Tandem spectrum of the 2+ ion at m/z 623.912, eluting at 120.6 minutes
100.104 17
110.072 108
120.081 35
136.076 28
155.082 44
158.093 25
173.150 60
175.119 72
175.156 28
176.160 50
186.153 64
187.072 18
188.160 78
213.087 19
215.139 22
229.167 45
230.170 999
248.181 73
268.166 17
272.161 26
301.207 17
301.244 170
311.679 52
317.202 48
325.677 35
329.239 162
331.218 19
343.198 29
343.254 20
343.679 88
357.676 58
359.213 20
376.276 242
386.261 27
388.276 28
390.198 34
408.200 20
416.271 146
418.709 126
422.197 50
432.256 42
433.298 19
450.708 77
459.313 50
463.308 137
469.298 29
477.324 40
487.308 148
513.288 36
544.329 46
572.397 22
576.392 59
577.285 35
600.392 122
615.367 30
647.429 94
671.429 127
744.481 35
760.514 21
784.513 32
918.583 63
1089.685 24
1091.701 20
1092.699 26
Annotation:
- y1 +K(+229.16), 376.276
- y2 +S, 463.308
- y3 +I, 576.392
- y4 +A, 647.429
- y5 +L, 760.514
- y7 +SA, 918.583
- b1 +(+229.16)-V, 329.239
- b2 +S, 416.271
- b3 +A, 487.308
- b4 +L, 600.392
- b5 +A, 671.429
- b6 +I, 784.513
- b3-H2O, 469.298
- a1, 301.244
- a2, 388.276
- a3, 459.313
- a4, 572.397
- internal SAL, 272.161
- internal SALA, 343.198
- whole tag, 230.170
ID: (+229.16)-VSALAISK(+229.16)
Estimated confidence: almost certain
Intensity explained: 59%; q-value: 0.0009; Protein: Flagellar associated protein (EMIHUDRAFT_448819, R1FUW8); Taxon: Emiliania huxleyi; Observed mass: 1245.809 Da

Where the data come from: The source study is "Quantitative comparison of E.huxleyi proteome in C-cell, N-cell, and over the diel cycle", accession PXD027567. This one is from Emiliania huxleyi. Enzymatic digestion was performed using trypsin. How were the spectra acquired? On Q Exactive HF, using HCD.